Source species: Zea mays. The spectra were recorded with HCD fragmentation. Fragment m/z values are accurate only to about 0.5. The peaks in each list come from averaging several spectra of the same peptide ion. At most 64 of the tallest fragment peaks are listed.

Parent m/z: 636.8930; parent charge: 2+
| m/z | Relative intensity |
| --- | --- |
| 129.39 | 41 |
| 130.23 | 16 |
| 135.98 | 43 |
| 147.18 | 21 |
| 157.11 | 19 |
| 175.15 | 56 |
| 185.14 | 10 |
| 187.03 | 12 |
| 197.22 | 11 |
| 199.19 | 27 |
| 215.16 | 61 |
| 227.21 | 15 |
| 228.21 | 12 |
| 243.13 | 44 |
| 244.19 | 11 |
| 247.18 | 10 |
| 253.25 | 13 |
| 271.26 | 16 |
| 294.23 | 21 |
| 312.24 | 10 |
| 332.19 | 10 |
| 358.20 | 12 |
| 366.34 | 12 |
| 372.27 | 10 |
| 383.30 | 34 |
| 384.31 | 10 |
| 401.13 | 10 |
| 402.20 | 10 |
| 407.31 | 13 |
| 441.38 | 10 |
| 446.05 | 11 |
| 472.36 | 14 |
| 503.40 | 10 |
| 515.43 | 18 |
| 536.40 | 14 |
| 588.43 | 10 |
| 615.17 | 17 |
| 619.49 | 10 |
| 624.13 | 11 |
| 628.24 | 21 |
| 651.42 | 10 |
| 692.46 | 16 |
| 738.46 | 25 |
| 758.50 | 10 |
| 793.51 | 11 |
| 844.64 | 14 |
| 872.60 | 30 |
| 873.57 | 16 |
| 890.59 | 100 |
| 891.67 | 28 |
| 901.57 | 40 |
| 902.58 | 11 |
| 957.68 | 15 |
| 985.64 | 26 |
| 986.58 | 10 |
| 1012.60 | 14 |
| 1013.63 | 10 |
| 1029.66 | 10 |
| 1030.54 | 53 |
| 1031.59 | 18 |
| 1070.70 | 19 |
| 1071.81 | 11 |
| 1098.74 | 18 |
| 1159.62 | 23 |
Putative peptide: ILRPTGYAIIR
Estimated confidence: confident
Not ruled out: nothing close
Modified residues: none
Molecular formula: C59H101N17O14
Bonds covered: 9 of 10
Order not shown by the fragments: G6-Y7
Assignments:
y1 175.15
y4 472.36
y6 692.46
y7 793.51
y8 890.59
y8^2+ 446.05
y10 1159.62
b2 227.21
b3 383.30
b8 872.60
b9 985.64
b10 1098.74
y1-H2O 157.11
y2-NH3 271.26
y9-NH3 1029.66
b3-NH3 366.34
a2 199.19
a9 957.68
a10 1070.70
imm. Y 135.98
y8 13C 891.67
b9 13C 986.58